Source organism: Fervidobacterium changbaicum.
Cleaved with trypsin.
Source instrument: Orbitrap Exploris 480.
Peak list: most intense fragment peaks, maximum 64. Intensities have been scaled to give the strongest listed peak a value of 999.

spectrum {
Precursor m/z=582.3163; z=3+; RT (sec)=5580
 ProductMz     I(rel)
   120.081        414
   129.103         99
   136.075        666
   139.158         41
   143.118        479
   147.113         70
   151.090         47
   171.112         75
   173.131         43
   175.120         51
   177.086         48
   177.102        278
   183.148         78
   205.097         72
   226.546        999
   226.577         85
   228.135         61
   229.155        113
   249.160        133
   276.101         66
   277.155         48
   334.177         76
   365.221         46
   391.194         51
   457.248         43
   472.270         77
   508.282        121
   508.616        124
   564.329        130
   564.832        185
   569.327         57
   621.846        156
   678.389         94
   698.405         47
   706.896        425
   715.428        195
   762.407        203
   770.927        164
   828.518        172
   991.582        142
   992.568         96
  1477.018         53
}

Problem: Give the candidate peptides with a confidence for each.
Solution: GFQGIDALVESLSRPR (prob. 99%)

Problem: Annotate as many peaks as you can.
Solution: imm F = 120.081 | y1 = 175.120 | a2 = 177.102 | b2 = 205.097 | y8++ = 472.270 | y10++ = 564.329 | y11++ = 621.846 | y12++ = 678.389 | y6-NH3 = 698.405 | y13++ = 706.896 | y6 = 715.428 | y14-NH3++ = 762.407 | y14++ = 770.927

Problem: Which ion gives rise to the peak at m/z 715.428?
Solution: The m/z 715.428 peak is y6, meaning the last 6 residues (SLSRPR), charge 1+.

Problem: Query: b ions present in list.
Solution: b2.

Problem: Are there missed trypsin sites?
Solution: There are none.